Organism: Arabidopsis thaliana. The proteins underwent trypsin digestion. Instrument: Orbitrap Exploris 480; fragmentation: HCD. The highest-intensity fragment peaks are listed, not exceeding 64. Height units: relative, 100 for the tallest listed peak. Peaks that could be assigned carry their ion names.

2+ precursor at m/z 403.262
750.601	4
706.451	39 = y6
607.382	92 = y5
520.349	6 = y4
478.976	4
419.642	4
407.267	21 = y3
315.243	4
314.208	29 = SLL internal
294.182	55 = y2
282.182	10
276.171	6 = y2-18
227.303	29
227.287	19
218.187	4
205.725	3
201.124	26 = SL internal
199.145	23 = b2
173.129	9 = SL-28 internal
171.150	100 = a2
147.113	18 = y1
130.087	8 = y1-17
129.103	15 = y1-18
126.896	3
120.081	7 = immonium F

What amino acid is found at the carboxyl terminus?
The residue is lysine (K).

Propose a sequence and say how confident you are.
#1 VVSLLFK [confident]